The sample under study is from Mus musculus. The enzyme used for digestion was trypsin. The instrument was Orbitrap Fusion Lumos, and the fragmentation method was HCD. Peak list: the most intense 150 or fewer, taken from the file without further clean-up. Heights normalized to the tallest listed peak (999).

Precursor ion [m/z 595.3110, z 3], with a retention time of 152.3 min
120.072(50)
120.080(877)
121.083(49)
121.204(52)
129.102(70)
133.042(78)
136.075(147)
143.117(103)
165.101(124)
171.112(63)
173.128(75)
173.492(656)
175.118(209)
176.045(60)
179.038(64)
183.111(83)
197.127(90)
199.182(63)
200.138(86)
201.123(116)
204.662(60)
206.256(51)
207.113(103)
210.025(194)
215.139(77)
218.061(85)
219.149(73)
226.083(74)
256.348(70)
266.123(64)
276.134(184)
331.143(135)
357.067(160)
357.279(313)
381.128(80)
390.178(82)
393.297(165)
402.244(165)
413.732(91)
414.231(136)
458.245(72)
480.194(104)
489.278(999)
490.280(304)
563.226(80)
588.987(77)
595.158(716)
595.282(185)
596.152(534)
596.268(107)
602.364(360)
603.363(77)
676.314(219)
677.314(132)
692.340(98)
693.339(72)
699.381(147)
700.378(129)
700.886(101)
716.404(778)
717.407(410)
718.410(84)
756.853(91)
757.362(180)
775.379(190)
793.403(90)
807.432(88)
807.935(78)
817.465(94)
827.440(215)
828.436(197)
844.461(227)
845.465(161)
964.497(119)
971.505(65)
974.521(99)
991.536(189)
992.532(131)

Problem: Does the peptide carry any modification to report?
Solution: Yes, this peptide carries carbamidomethylation on C3.

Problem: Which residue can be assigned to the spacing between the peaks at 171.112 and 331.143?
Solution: Observed 160.031, residue mass 160.031, matched to cysteine (C) with carbamidomethylation.

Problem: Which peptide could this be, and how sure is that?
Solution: IGC[Carbamidomethyl]YVTVFQNISNLR
Probability: 99%
Other candidates: none

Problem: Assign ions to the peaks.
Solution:
* 120.08 = imm F
* 121.08 = imm F+i
* 133.04 = imm C(cam)
* 136.08 = imm Y
* 143.12 = a2
* 171.11 = b2
* 173.13 = int(VT-CO)
* 175.12 = y1
* 183.11 = int(VT-H2O)
* 201.12 = int(VT)
* 218.06 = int(GC[Carbamidomethyl])
* 276.13 = int(FQ)
* 331.14 = b3
* 390.18 = int(FQN)
* 402.24 = y3
* 413.73 = y7-H2O(2+)
* 480.19 = int(GC[Carbamidomethyl]YV)
* 489.28 = y4
* 490.28 = y4+i
* 602.36 = y5
* 603.36 = y5+i
* 676.31 = b6-H2O
* 677.31 = b6-H2O+i
* 699.38 = y6-NH3
* 700.38 = y6-NH3+i
* 716.40 = y6
* 717.41 = y6+i
* 718.41 = y6+2i
* 775.38 = b7-H2O
* 793.40 = b7
* 827.44 = y7-NH3
* 828.44 = y7-NH3+i
* 844.46 = y7
* 845.47 = y7+i
* 991.54 = y8
* 992.53 = y8+i

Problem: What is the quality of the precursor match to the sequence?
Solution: Compared with the calculated m/z (595.3102), the error amounts to +1.4 ppm.